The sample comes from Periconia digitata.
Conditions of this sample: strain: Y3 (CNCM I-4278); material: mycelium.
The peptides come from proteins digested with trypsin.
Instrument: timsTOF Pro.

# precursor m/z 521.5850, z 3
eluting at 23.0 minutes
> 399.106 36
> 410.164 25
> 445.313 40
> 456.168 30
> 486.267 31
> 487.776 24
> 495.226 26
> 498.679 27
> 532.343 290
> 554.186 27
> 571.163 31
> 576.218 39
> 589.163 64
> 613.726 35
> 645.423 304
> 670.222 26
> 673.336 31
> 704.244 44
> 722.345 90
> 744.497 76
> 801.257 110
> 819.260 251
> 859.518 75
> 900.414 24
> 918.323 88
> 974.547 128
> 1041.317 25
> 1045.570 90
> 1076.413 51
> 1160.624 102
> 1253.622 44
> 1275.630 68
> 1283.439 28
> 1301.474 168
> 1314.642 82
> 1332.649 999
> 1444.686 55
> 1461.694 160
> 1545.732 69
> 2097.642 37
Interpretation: TEGDDADDVLSGLKK 0.99
Modified residues: none; Chemical formula: C64H107N17O28; Precursor mass error: -8.9 ppm; Explained intensity: 78%; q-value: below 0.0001; Source protein: Translation initiation factor IF2/IF5 domain-containing protein (PDIGIT_LOCUS6869, A0A9W4UD54); Position in protein: 69-83; Species: Periconia digitata; Observed mass: 1561.733 Da; Order taken from the database: G12-K15
Fragment assignments: 445.313 = y4, 487.776 = y9^2, 532.343 = y5, 645.423 = y6, 704.244 = b7, 722.345 = y14-H2O^2, 744.497 = y7, 801.257 = b8-H2O, 819.260 = b8, 859.518 = y8, 918.323 = b9, 974.547 = y9, 1045.570 = y10, 1160.624 = y11, 1275.630 = y12, 1314.642 = y13-H2O, 1332.649 = y13, 1444.686 = y14-NH3, 1461.694 = y14